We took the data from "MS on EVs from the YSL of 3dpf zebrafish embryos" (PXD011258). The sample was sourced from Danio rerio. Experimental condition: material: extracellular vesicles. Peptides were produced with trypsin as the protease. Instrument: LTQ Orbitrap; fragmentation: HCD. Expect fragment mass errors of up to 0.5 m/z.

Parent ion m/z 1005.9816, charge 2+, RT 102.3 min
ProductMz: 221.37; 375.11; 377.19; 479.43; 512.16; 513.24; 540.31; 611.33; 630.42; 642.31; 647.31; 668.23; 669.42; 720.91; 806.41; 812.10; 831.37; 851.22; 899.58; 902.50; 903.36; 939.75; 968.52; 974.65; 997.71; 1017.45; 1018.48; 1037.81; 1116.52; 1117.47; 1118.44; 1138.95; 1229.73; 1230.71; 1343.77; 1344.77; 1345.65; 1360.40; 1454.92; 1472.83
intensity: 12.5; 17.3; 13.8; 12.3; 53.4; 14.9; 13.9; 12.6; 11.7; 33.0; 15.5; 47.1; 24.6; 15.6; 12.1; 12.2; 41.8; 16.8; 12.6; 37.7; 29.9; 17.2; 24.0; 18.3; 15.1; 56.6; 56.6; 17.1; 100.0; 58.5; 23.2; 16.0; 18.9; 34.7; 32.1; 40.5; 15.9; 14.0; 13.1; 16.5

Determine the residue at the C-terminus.
That is arginine (R).

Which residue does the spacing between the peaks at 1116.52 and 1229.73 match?
Peak-to-peak difference 113.21; matches leucine or isoleucine (L/I), residue mass 113.08.

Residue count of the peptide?
18 residues long.

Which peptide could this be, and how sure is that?
* FTSGFQNIVDAYGVSSYR (confidence 99%)

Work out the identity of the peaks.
[(1116.52, "y10"), (1117.47, "y10+i"), (1017.45, "y9"), (512.16, "y4"), (668.23, "y6 or b6"), (831.37, "y7"), (902.50, "y8"), (1343.77, "y12"), (1229.73, "y11"), (375.11, "b4-18"), (513.24, "y4+i"), (540.31, "b5"), (611.33, "y5")]

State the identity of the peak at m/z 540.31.
The signal at m/z 540.31 corresponds to b5, namely the first 5 residues (FTSGF), charge 1+.

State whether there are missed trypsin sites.
Missed cleavages: none.